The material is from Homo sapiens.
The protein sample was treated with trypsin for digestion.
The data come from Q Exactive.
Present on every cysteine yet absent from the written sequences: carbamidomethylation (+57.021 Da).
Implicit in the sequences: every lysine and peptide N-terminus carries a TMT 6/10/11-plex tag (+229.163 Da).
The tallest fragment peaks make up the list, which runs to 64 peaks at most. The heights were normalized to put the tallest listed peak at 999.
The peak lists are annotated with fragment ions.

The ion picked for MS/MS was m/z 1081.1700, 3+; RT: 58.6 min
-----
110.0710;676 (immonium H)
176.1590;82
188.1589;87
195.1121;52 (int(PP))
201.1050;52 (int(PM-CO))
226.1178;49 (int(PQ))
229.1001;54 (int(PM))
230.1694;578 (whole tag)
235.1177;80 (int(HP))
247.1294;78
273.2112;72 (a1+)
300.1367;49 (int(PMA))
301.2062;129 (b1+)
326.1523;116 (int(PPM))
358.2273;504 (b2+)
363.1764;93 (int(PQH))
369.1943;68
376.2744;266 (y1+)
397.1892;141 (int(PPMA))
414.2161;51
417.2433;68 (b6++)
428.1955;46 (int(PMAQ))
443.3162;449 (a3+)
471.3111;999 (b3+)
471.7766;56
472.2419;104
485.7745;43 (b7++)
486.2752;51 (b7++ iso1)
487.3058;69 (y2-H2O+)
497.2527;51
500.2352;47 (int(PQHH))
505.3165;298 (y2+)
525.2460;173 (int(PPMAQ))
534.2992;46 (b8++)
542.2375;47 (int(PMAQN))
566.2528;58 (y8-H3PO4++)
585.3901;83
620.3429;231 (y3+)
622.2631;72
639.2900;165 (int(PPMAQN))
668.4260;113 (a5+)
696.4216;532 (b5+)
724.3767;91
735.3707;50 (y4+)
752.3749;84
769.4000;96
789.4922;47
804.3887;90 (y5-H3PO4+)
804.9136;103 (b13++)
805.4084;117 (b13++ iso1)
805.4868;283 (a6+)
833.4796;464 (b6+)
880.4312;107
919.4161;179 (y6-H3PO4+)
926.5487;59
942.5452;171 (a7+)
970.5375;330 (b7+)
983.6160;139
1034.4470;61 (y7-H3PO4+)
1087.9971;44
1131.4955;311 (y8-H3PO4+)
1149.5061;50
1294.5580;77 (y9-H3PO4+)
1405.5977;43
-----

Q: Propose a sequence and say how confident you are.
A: AGIPQHHPPMAQNLQYPDDS[Phospho]DDEK, 0.99

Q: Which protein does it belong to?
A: Nectin-1 (NECTIN1, Q15223), residues 403 to 426.

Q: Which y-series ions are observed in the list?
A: y1, y2, y3 and y4.

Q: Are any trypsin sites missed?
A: None were missed.